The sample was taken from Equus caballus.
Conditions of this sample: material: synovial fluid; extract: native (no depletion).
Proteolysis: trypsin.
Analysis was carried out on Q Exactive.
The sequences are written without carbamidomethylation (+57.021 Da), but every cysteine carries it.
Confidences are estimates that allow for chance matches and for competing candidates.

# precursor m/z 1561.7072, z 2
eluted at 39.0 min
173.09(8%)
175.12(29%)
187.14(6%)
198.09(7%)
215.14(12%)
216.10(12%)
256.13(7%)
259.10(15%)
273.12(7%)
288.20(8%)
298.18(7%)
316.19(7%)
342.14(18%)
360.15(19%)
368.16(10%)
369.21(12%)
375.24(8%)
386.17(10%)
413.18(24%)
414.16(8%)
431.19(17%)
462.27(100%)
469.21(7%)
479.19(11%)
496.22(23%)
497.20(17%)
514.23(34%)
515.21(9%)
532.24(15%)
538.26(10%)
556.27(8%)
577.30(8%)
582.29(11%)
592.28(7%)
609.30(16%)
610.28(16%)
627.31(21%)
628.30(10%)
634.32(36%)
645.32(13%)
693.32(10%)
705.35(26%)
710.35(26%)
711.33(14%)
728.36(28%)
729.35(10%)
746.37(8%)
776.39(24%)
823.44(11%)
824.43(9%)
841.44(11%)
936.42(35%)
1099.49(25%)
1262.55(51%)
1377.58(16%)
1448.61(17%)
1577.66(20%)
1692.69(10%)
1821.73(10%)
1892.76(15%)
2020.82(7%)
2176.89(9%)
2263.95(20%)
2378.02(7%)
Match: SGNTATLTISGVQAEDEADYYCAAGDSSLR
Confidence: 0.99
Not ruled out: nothing close
Modifications: only the fixed ones
Formula: C128H200N36O53S
Theoretical neutral mass: 3121.3782 Da
Error: +6.9 ppm
Bond coverage: 25 of 29
Protein's organism: Equus caballus
Stretches of unproven order: S1-N3, S10-V12
Matched peaks:
y4 462.27
y11 1262.55
y6 634.32
y9 936.42
b6-18 514.23
y1 175.12
b8-18 728.36
y7 705.35
y10 1099.49
b5-18 413.18
y8 776.39
b7-18 627.31
y21 2263.95
y14 1577.66
b4 360.15
b4-18 342.14
b5 431.19
y13 1448.61
y12 1377.58
b3 259.10
b6 532.24
y17 1892.76
b7 645.32
int(TL) 215.14
int(NT) 216.10
b9-18 841.44
y16 1821.73
b7-17 628.30
y15 1692.69
b8-17 729.35
b6-17 515.21
y3 375.24
y2 288.20
y5 577.30
b5-17 414.16
b8 746.37
int(TA) 173.09
int(NT-18) 198.09
int(GNT) 273.12
int(TLT) 316.19
y18 2020.82
int(TLT-18) 298.18
int(TL-28) 187.14